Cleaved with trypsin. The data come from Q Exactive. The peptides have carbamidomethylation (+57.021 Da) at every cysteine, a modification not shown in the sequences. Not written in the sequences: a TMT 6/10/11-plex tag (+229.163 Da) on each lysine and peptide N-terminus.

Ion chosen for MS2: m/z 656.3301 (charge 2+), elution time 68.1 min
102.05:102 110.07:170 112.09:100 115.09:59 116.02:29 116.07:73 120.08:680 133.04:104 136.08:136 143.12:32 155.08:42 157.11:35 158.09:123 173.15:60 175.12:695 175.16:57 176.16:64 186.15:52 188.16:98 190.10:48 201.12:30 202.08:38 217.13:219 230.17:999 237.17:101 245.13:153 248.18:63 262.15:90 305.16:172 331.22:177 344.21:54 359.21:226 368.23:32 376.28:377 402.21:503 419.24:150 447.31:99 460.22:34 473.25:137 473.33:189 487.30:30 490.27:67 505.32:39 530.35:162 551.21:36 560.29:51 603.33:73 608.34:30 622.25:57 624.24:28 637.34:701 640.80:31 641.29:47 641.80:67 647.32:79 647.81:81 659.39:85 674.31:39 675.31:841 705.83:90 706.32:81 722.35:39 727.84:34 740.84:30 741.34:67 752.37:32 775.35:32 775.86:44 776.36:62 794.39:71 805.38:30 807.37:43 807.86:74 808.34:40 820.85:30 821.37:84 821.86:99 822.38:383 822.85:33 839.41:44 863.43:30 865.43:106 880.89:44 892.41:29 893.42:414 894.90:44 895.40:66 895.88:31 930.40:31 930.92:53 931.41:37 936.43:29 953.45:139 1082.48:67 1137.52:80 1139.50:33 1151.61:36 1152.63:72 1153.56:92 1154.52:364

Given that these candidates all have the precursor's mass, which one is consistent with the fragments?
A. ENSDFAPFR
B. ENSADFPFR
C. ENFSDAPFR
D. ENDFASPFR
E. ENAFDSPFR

A, i.e. ENSDFAPFR. Matched b and y ions per candidate: 13 for A, 9 for B, 9 for C, 7 for D and 7 for E.

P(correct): 99%
Marked peaks: 175.12 = y1 | 419.24 = y3 | 490.27 = y4 | 637.34 = y5 | 752.37 = y6 | 839.41 = y7 | 953.45 = y8 | 359.21 = b1 | 473.25 = b2 | 560.29 = b3 | 675.31 = b4 | 822.38 = b5 | 893.42 = b6 | 157.11 = y1-H2O | 158.09 = y1-NH3 | 305.16 = y2-NH3 | 402.21 = y3-NH3 | 936.43 = y8-NH3 | 331.22 = a1 | 794.39 = a5 | 865.43 = a6 | 647.32 = parent-H2O++ | 647.81 = parent-NH3++ | 202.08 = internal NS | 217.13 = internal PF-CO | 245.13 = internal PF | 102.05 = imm(E) | 112.09 = imm(R-NH3) | 120.08 = imm(F) | 230.17 = intact tag